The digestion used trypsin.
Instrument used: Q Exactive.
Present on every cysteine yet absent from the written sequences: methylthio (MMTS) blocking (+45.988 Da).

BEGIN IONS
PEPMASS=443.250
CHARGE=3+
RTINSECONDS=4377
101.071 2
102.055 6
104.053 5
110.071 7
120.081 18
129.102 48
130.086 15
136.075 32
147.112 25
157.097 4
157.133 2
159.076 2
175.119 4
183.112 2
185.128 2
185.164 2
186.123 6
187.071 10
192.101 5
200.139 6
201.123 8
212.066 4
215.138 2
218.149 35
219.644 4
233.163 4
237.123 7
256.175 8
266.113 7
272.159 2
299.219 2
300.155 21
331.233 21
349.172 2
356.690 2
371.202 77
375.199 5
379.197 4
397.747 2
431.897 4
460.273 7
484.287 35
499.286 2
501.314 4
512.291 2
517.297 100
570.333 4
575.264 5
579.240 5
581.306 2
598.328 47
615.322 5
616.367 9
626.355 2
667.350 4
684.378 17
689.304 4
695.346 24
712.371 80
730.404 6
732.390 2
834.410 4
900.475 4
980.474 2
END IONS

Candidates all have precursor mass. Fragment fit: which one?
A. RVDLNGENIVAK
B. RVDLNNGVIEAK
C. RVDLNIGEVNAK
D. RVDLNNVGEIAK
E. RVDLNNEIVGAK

RVDLNNVGEIAK, option D.

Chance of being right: 0.99
Assigned peaks:
y(5)	517.297
b(6)	712.371
b(3)	371.202
y(1)-H2O	129.102
b(5)	598.328
y(2)	218.149
b(4)	484.287
y(1)	147.112
b(6)-NH3	695.346
y(3)	331.233
int(GEI)	300.155
b(2)-NH3++	120.081
a(6)	684.378
y(1)-NH3	130.086
int(GE)	187.071
y(6)	616.367
b(2)	256.175
y(2)-NH3	201.123
y(4)	460.273
y(2)-H2O	200.139
y(7)	730.404
Imm-E	102.055
int(VG)	157.097
a(5)	570.333
b(5)-NH3	581.306
int(IA)	185.128
b(6)++	356.690
int(GE-CO)	159.076
y(5)-H2O	499.286
int(IA-CO)	157.133
b(9)-NH3	980.474